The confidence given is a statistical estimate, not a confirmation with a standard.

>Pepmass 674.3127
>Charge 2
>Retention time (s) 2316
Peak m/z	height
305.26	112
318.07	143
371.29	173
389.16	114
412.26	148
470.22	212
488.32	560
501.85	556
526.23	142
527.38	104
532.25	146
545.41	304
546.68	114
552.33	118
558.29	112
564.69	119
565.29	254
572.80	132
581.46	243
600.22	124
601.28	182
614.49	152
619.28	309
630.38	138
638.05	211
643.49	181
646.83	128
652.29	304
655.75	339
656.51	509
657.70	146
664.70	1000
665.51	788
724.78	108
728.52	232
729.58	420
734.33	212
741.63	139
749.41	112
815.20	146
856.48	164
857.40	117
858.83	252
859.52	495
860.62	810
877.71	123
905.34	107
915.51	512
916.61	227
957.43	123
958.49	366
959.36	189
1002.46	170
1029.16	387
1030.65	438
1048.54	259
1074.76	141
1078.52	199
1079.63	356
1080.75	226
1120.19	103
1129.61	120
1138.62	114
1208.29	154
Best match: SMVAVMDSDTTGK(+6)
Certainty: 0.99
Next best: none close
Elemental formula: C47[13C]6H92N14O22S2
Matched intensity: 26%
Backbone bonds with an ion: 8 of 12
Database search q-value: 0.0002
Taxon: Mus musculus
Observed mass: 1346.611 Da
Stretches of unproven order: S1-M2, S8-D9, G12-K13
Peak annotations: 318.07 (b3) | 371.29 (b4-H2O) | 389.16 (b4) | 412.26 (y4) | 470.22 (b5-H2O) | 488.32 (b5) | 601.28 (b6-H2O) | 614.49 (y6) | 619.28 (b6) | 729.58 (y7) | 734.33 (b7) | 860.62 (y8) | 1030.65 (y10) | 1129.61 (y11) | 1138.62 (b11)

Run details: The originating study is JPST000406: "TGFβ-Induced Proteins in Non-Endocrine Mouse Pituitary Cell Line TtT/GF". Taxon: Mus musculus. Sample conditions: strain: TtT/GF; material: cultured cells; silac mix: vehicle (light) and TGFβ (heavy); fraction: fraction 3. The proteins underwent trypsin digestion. Source instrument: LTQ Orbitrap. Expect fragment mass errors of up to 0.5 m/z.